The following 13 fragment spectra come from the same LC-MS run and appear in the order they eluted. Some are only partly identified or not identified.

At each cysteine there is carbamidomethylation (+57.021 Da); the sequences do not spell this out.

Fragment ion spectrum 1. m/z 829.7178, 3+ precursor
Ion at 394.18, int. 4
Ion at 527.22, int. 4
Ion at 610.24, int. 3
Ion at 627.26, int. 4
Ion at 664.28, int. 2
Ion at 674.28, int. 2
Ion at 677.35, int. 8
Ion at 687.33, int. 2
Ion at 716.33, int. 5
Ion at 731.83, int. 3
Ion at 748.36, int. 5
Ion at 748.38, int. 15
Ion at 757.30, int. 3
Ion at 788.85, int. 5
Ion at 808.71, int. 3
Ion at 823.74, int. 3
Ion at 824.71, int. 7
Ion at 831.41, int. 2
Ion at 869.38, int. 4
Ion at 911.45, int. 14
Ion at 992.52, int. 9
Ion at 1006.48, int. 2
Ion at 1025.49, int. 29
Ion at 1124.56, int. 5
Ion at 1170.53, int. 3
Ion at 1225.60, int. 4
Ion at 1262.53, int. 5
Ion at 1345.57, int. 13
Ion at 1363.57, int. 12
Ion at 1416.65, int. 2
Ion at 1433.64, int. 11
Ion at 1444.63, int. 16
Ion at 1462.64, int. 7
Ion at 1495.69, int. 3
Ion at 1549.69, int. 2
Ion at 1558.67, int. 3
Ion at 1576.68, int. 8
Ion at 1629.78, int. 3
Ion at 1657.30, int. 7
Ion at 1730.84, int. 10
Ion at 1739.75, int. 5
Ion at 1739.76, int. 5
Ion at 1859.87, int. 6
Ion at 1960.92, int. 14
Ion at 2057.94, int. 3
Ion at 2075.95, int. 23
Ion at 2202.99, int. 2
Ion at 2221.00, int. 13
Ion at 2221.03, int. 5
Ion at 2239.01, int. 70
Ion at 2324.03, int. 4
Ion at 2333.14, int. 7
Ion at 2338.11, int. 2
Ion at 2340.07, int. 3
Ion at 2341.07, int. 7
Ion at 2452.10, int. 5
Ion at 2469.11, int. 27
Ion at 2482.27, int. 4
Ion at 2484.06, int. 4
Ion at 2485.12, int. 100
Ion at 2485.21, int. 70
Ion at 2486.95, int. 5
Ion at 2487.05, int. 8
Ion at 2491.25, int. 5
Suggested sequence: FTYDTETKEM(ox)TVNYADNTSLK
How sure: almost certain
Modified residues: oxidation on M10
Molecular formula: C107H163N25O41S
Observed mass: 2486.132 Da
Fragment assignments: 677.35 -> y_6 | 748.38 -> y_7 | 911.45 -> y_8 | 1025.49 -> y_9 | 1124.56 -> y_10 | 1225.60 -> y_11 | 1629.78 -> y_14 | 1730.84 -> y_15 | 1859.87 -> y_16 | 1960.92 -> y_17 | 2075.95 -> y_18 | 2239.01 -> y_19 | 2340.07 -> y_20 | 1170.53 -> y_20^2 | 527.22 -> b_4 | 757.30 -> b_6 | 1262.53 -> b_10 | 1363.57 -> b_11 | 1462.64 -> b_12 | 731.83 -> b_12^2 | 1576.68 -> b_13 | 788.85 -> b_13^2 | 1739.75 -> b_14 | 2057.94 -> y_18-18 | 2221.00 -> y_19-18 | 394.18 -> b_3-18 | 1345.57 -> b_11-18 | 1444.63 -> b_12-18 | 1558.67 -> b_13-18 | 2341.07 -> y_20 isotope

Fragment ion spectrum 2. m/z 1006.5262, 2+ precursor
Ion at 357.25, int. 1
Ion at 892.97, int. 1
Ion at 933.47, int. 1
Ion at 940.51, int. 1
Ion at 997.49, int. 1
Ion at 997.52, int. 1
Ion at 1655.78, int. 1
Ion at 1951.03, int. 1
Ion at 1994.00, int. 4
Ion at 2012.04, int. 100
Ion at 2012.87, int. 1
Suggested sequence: NLTKENEKDSVFSYPIK
How sure: highly likely
Modified residues: none
Molecular formula: C90H142N22O30
Observed mass: 2011.038 Da
Fragment assignments: 357.25 -> y_3 | 940.51 -> y_8 | 892.97 -> y_15^2 | 1655.78 -> b_14 | 933.47 -> b_16^2 | 997.52 -> precursor-18^2 | 2012.04 -> precursor

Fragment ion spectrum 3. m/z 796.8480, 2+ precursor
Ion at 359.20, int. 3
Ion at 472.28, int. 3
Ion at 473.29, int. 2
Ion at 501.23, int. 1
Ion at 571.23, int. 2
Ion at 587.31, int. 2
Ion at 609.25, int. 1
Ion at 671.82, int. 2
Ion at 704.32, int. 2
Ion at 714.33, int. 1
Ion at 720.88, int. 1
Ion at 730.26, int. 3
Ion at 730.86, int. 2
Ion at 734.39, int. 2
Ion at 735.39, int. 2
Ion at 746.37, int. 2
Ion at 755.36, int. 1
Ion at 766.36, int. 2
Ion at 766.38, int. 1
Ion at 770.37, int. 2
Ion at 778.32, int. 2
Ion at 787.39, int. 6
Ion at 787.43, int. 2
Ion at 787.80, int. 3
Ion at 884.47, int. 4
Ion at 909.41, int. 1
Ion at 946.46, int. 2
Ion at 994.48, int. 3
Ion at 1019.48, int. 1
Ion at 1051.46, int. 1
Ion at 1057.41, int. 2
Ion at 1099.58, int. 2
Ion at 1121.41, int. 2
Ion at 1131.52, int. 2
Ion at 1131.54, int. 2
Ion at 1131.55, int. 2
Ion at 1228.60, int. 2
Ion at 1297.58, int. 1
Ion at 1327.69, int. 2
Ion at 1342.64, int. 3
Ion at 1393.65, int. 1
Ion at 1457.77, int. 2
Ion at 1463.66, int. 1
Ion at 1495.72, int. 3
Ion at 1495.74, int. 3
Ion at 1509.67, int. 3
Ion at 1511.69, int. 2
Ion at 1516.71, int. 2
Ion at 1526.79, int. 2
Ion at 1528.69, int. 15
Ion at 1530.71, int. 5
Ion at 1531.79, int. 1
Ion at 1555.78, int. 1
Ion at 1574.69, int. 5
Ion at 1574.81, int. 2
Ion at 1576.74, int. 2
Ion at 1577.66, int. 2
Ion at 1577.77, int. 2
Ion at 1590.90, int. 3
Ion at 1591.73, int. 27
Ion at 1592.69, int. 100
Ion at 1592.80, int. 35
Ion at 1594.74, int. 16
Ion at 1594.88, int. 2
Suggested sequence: GEM(ox)QHMEFDIPSR
How sure: highly likely
Modified residues: oxidation on M3
Molecular formula: C66H101N19O23S2
Observed mass: 1591.681 Da
Fragment assignments: 359.20 -> y_3 | 472.28 -> y_4 | 587.31 -> y_5 | 734.39 -> y_6 | 994.48 -> y_8 | 1131.52 -> y_9 | 730.26 -> b_6 | 1121.41 -> b_9 | 1592.69 -> precursor

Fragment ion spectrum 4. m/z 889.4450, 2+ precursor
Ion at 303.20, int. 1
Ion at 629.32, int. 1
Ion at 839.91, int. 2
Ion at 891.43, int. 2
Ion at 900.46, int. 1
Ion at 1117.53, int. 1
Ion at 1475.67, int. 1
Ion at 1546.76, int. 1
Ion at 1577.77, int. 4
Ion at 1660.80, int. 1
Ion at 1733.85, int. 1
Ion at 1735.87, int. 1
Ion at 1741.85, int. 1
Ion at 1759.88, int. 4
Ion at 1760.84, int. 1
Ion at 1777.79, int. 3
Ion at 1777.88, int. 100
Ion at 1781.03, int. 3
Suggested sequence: VTFNSITDRDYYVGK
How sure: highly likely
Modified residues: none
Molecular formula: C80H120N20O26
Observed mass: 1776.875 Da
Fragment assignments: 303.20 -> y_3 | 629.32 -> y_5 | 900.46 -> y_7 | 1577.77 -> y_13 | 839.91 -> y_14^2 | 1475.67 -> b_12 | 1660.80 -> y_14-18 | 1777.88 -> precursor

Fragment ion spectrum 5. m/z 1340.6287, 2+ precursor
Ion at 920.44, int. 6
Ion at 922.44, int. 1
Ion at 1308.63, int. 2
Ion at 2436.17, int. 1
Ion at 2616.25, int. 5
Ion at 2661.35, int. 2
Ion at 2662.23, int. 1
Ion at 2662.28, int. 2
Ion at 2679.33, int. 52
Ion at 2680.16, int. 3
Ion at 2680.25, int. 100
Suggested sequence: AGDADIIVAGGMENM(ox)SLVPHYYNAR
How sure: less likely
Could also be: AGDADIIVAGGM(ox)ENMSLVPHYYNAR [less likely]
Observed mass: 2679.243 Da
Fragment assignments (top candidate): 920.44 -> y_7 | 1308.63 -> precursor-64^2 | 2680.25 -> precursor

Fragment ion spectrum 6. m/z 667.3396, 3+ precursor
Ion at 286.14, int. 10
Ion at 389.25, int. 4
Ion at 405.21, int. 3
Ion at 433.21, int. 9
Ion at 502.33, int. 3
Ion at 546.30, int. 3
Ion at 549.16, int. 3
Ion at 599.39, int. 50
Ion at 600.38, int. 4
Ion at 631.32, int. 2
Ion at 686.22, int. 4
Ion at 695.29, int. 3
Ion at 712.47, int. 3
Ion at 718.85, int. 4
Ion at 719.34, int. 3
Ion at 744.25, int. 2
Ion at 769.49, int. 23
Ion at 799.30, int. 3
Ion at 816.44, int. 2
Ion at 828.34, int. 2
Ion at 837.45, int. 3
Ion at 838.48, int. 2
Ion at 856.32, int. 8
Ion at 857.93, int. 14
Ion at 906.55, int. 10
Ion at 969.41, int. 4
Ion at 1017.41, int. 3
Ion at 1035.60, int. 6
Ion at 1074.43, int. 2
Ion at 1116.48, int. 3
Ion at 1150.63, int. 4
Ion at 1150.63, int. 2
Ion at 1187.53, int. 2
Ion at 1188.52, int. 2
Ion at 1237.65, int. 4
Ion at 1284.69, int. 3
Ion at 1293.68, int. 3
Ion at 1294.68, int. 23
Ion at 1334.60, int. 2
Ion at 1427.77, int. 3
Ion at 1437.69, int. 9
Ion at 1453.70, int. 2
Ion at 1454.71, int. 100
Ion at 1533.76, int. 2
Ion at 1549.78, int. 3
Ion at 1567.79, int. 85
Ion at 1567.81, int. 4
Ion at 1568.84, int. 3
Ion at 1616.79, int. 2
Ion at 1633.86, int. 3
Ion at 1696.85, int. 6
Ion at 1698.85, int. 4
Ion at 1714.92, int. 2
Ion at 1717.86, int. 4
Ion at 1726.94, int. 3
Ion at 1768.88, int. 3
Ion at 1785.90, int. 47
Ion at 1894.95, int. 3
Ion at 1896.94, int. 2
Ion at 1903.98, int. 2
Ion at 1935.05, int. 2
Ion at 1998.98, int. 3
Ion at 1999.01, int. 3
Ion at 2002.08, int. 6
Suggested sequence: DVAFICGSDEHGIPITIR
How sure: almost certain
Modified residues: only the fixed ones
Molecular formula: C87H138N24O28S
Observed mass: 1998.997 Da
Fragment assignments: 389.25 -> y_3 | 502.33 -> y_4 | 599.39 -> y_5 | 712.47 -> y_6 | 769.49 -> y_7 | 906.55 -> y_8 | 1035.60 -> y_9 | 1150.63 -> y_10 | 1237.65 -> y_11 | 1294.68 -> y_12 | 1454.71 -> y_13 | 1567.79 -> y_14 | 857.93 -> y_15^2 | 1785.90 -> y_16 | 286.14 -> b_3 | 433.21 -> b_4 | 546.30 -> b_5 | 1437.69 -> y_13-17 | 718.85 -> y_13-18^2 | 719.34 -> y_13-17^2 | 1549.78 -> y_14-18 | 1696.85 -> y_15-18 | 1768.88 -> y_16-17 | 405.21 -> a_4

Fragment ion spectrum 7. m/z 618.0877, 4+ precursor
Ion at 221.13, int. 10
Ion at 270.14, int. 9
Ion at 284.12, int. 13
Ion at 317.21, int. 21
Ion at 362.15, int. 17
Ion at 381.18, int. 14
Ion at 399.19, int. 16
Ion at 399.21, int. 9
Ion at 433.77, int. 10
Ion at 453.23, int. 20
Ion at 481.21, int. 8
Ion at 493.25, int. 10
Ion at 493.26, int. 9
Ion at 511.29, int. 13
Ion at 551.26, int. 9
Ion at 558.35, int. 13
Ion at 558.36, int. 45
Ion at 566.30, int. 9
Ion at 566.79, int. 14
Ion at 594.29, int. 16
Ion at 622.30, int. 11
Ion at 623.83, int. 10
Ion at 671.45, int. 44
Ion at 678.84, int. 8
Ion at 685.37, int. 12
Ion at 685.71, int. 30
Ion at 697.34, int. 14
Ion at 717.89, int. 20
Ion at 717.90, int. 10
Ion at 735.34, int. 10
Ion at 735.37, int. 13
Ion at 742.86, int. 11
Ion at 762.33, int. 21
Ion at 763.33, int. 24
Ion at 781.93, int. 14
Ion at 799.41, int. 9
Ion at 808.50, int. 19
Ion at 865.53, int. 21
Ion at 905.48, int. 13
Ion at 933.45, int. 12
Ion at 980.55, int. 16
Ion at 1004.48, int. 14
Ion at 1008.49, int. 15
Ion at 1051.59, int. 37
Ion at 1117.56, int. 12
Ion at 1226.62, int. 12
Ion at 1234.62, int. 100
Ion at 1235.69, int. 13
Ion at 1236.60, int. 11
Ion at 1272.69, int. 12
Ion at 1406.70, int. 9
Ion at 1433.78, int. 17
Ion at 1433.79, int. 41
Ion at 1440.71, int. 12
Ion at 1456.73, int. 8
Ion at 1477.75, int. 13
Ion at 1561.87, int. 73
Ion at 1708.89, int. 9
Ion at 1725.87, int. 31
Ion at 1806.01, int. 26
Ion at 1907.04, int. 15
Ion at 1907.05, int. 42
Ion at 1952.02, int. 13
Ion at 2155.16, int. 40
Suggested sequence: SNITFTMIKPDAVADGHIGAILGK
How sure: almost certain
Modified residues: none
Molecular formula: C110H181N29O33S
Observed mass: 2468.322 Da
Fragment assignments: 317.21 -> y_3 | 558.36 -> y_6 | 671.45 -> y_7 | 808.50 -> y_8 | 865.53 -> y_9 | 980.55 -> y_10 | 1051.59 -> y_11 | 1433.78 -> y_15 | 1561.87 -> y_16 | 1806.01 -> y_18 | 1907.04 -> y_19 | 685.37 -> y_20^3 | 2155.16 -> y_21 | 399.19 -> b_4-17 | 481.21 -> internal TFTM | 493.25 -> internal FTMI | 685.71 -> y_20^3 isotope

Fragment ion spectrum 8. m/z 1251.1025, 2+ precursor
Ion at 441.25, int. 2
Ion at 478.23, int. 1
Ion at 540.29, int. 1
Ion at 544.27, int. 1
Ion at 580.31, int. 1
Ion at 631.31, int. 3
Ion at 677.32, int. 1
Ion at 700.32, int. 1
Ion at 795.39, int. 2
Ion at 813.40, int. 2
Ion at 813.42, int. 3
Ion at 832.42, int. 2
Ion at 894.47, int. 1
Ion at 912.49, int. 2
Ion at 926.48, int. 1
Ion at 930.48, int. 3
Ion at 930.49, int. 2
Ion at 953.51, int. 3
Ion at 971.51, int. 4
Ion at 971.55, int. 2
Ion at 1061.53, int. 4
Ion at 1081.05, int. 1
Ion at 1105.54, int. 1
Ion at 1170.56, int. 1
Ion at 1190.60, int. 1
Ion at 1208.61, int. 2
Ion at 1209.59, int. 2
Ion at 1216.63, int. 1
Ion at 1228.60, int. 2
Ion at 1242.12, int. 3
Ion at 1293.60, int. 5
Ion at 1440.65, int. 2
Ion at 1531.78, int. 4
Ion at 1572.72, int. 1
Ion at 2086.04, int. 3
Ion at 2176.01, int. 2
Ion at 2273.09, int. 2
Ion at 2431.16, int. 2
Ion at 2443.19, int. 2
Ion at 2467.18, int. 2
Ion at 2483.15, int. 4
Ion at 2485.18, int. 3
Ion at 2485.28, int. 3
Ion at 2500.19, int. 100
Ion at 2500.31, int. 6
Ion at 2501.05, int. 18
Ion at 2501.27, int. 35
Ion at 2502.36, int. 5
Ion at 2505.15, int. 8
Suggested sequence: SAASVQSSLVMFPINEYGSEEQK
How sure: highly likely
Modified residues: none
Molecular formula: C108H169N27O39S
Observed mass: 2500.190 Da
Fragment assignments: 677.32 -> y_6 | 1293.60 -> y_11 | 1440.65 -> y_12 | 544.27 -> b_6 | 631.31 -> b_7 | 930.49 -> b_10 | 1061.53 -> b_11 | 1208.61 -> b_12 | 700.32 -> b_8-18 | 813.42 -> b_9-18 | 912.49 -> b_10-18 | 1190.60 -> b_12-18

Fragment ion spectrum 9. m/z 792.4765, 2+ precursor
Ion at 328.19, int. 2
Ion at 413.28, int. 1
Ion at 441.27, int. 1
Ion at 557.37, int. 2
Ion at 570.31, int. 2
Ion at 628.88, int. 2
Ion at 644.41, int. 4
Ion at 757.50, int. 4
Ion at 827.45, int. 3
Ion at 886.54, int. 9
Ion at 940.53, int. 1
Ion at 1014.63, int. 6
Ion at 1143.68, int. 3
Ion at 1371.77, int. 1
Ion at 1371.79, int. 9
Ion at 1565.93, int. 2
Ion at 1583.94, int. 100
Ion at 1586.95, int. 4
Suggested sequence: LVDIEKELSVIVAR
How sure: almost certain
Modified residues: none
Molecular formula: C71H126N18O22
Observed mass: 1582.938 Da
Fragment assignments: 557.37 -> y_5 | 644.41 -> y_6 | 757.50 -> y_7 | 886.54 -> y_8 | 1014.63 -> y_9 | 1143.68 -> y_10 | 628.88 -> y_11^2 | 1371.79 -> y_12 | 328.19 -> b_3 | 441.27 -> b_4 | 570.31 -> b_5 | 827.45 -> b_7 | 940.53 -> b_8 | 413.28 -> a_4 | 1583.94 -> precursor

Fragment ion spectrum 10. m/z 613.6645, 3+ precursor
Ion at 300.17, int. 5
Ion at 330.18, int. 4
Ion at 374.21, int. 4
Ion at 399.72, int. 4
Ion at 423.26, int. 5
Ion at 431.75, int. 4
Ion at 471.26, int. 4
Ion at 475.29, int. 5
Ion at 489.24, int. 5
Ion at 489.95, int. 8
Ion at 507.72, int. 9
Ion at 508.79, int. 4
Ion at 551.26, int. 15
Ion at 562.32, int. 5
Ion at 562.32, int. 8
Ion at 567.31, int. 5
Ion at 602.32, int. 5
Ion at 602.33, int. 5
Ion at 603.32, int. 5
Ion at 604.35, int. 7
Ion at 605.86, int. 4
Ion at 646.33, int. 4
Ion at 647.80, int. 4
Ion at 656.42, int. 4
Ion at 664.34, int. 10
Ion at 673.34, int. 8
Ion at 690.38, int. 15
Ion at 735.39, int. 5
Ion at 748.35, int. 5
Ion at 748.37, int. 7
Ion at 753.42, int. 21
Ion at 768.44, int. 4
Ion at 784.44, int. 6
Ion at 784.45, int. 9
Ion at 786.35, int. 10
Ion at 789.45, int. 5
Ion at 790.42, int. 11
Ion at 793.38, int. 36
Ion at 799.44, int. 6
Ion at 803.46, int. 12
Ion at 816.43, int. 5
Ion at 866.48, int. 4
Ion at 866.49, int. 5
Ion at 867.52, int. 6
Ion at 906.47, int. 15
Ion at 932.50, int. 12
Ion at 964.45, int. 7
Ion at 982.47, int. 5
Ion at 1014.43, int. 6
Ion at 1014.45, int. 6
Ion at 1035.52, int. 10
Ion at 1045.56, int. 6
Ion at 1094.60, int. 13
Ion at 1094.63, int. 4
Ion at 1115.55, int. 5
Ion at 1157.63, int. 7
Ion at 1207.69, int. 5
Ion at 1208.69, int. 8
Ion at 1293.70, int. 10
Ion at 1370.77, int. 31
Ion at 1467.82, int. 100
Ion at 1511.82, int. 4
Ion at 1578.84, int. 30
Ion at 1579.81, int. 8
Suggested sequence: ELEPYLDLISKDLYK
How sure: highly likely
Modified residues: none
Molecular formula: C86H135N17O27
Observed mass: 1837.972 Da
Fragment assignments: 423.26 -> y_3 | 753.42 -> y_6 | 866.49 -> y_7 | 1094.60 -> y_9 | 1207.69 -> y_10 | 604.35 -> y_10^2 | 1370.77 -> y_11 | 1467.82 -> y_12 | 735.39 -> y_6-18 | 1578.84 -> y_13-18 | 1579.81 -> y_13-17 | 790.42 -> y_13-17^2 | 1511.82 -> b_13-18 | 374.21 -> internal PYL | 602.32 -> internal PYLDL

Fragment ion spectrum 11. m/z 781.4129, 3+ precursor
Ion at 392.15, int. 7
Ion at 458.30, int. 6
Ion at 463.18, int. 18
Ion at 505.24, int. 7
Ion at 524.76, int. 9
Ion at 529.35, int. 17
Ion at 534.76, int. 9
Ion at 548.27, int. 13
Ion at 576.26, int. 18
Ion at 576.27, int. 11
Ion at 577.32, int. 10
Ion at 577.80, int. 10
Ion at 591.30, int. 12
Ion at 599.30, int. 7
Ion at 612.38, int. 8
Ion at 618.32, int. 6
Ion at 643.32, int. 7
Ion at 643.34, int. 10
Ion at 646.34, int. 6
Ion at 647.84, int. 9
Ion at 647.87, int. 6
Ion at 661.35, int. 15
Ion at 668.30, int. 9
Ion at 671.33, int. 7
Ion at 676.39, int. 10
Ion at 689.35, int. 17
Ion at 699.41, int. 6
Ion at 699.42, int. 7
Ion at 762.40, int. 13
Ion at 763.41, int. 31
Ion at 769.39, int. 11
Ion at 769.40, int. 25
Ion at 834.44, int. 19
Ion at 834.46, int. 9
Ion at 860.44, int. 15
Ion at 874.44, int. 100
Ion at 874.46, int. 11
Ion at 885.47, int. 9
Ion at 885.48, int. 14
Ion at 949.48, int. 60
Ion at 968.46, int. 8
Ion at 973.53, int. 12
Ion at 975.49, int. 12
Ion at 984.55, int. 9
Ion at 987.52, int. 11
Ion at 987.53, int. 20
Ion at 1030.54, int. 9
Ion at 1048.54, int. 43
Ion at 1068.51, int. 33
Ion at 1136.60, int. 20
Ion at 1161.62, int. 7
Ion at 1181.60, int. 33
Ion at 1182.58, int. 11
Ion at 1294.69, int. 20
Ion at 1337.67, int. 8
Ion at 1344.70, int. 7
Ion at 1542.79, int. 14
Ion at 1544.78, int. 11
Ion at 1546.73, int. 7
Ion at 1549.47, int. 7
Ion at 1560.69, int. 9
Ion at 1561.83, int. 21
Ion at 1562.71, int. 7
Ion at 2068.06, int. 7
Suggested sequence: GITNFHVPSDIIVDASM(ox)AALVR
How sure: highly likely
Modified residues: oxidation on M17
Molecular formula: C103H168N28O32S
Observed mass: 2341.217 Da
Fragment assignments: 458.30 -> y_4 | 529.35 -> y_5 | 676.39 -> y_6 | 763.41 -> y_7 | 834.44 -> y_8 | 949.48 -> y_9 | 1048.54 -> y_10 | 1161.62 -> y_11 | 769.40 -> b_7 | 1068.51 -> b_10 | 534.76 -> b_10^2 | 1181.60 -> b_11 | 591.30 -> b_11^2 | 1294.69 -> b_12 | 647.84 -> b_12^2 | 699.42 -> y_7-64 | 885.48 -> y_9-64 | 984.55 -> y_10-64 | 1030.54 -> y_10-18
Likely interfering peptide: AFEDLLPDSITWR [z=2] - 463.18 -> b_4 | 576.27 -> b_5 | 689.35 -> b_6 | 874.44 -> y_7 | 987.53 -> y_8

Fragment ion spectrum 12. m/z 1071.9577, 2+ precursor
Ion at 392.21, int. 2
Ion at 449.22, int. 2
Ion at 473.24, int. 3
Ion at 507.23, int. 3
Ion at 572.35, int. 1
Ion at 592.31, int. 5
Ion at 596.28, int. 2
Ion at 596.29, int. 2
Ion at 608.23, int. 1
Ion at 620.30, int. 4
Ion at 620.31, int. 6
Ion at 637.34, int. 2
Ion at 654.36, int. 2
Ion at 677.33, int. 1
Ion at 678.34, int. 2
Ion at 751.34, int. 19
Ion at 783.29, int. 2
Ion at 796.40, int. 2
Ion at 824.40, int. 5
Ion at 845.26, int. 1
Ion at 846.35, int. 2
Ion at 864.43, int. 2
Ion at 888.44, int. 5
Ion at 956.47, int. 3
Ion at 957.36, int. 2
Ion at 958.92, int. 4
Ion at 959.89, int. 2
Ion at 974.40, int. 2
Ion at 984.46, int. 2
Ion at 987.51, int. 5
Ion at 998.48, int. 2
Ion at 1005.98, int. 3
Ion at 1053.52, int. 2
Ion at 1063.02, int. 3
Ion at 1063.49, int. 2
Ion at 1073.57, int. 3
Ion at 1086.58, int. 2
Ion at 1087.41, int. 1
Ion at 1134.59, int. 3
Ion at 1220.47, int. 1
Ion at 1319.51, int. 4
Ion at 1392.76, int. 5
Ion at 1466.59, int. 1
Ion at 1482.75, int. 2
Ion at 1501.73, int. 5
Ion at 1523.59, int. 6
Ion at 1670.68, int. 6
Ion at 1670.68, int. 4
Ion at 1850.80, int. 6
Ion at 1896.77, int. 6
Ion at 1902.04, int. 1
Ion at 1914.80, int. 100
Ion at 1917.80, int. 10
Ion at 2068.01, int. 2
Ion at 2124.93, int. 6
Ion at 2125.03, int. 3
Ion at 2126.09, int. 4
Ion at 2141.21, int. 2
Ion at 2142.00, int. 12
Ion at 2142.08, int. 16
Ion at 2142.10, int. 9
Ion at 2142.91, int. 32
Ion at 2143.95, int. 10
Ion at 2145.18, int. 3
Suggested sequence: DIPFFGFTDEQM(ox)EEYMK
How sure: about even
Could also be: DIPFFGFTDEQMEEYM(ox)K [less likely]
Observed mass: 2141.901 Da
Fragment assignments (top candidate): 846.35 -> y_6 | 974.40 -> y_7 | 1319.51 -> y_10 | 1466.59 -> y_11 | 1523.59 -> y_12 | 1670.68 -> y_13 | 1914.80 -> y_15 | 473.24 -> b_4 | 620.31 -> b_5 | 677.33 -> b_6 | 824.40 -> b_7 | 957.36 -> y_7-17 | 1850.80 -> y_15-64 | 1896.77 -> y_15-18 | 592.31 -> a_5 | 2142.91 -> precursor | 449.22 -> internal PFFG | 596.29 -> internal PFFGF

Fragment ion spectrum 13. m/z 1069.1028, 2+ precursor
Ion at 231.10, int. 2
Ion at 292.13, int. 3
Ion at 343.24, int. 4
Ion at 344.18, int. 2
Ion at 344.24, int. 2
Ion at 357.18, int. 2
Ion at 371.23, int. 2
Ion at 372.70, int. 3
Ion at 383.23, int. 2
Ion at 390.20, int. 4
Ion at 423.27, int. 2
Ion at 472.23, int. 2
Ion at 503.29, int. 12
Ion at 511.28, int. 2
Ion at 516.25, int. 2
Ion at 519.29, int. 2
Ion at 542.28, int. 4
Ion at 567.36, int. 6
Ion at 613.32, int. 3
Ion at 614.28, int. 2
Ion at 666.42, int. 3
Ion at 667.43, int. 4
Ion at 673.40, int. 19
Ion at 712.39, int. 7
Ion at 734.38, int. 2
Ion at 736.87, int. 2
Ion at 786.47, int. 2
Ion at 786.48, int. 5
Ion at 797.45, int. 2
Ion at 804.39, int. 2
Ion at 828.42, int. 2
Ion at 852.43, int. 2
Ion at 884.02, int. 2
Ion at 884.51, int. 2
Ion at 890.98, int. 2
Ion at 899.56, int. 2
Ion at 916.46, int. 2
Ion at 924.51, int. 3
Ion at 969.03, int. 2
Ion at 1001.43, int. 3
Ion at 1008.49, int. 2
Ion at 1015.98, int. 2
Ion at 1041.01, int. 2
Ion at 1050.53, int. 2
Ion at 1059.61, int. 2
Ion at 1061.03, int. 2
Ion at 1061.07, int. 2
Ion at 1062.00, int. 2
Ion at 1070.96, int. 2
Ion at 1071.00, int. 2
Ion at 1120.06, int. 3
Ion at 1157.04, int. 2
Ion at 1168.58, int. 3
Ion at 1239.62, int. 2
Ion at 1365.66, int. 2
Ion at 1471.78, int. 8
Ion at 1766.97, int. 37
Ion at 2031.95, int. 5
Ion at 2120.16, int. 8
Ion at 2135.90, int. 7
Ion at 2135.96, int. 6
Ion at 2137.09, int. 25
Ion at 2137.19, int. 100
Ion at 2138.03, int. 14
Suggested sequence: ISGLPVVDDDNLLIGIITNR
How sure: highly likely
Modified residues: none
Molecular formula: C94H161N25O31
Observed mass: 2136.191 Da
Fragment assignments: 390.20 -> y_3 | 503.29 -> y_4 | 673.40 -> y_6 | 786.48 -> y_7 | 899.56 -> y_8 | 1471.78 -> y_13 | 1766.97 -> y_16 | 969.03 -> y_18^2 | 371.23 -> b_4 | 567.36 -> b_6 | 666.42 -> b_7 | 2137.19 -> precursor

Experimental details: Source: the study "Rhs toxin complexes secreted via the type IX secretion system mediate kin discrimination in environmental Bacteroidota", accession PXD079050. Species sampled: Chryseobacterium nematophagum. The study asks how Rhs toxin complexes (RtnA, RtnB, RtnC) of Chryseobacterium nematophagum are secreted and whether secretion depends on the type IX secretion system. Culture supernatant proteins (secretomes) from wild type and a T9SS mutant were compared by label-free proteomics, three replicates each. Experimental condition: material: culture supernatant (secreted proteins); time: overnight culture; extract: TCA precipitation. Proteolysis was carried out with trypsin. The spectra were recorded on timsTOF HT.